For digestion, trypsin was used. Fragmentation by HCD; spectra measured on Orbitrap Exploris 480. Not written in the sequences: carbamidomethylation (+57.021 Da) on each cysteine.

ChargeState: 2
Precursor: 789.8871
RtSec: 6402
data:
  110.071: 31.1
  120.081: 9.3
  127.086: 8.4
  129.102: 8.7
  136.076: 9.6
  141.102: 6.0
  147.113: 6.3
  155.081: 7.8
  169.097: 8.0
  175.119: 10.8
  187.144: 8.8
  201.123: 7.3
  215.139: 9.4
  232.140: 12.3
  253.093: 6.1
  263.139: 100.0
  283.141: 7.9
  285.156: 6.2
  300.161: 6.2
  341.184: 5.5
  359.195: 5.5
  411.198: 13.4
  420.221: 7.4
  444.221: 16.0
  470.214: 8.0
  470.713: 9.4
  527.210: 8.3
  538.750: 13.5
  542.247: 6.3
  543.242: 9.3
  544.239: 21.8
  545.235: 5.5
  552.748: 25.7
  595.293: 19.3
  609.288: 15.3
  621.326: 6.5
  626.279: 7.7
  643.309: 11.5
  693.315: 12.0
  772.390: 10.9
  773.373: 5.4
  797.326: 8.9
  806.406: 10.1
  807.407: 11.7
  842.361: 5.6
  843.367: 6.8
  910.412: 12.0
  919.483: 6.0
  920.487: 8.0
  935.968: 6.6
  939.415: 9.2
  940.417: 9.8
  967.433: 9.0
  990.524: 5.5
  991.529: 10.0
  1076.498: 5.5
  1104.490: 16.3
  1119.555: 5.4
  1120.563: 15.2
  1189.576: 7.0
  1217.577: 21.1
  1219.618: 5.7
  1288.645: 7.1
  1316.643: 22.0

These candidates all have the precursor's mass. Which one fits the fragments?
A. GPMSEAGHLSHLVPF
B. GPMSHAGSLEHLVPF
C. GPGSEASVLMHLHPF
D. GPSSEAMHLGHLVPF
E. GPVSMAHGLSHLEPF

Answer D: GPSSEAMHLGHLVPF. Matches among the b and y ions: 8 for A, 8 for B, 3 for C, 10 for D and 4 for E.

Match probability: 99%
Marked peaks: {"263.14": "y2", "155.08": "b2", "797.33": "b8", "910.41": "b9", "967.43": "b10", "1104.49": "b11", "552.75": "b11^2", "1217.58": "b12", "609.29": "b12^2", "1316.64": "b13", "127.09": "a2", "1076.50": "a11", "1189.58": "a12", "1288.65": "a13", "110.07": "imm H", "120.08": "imm F"}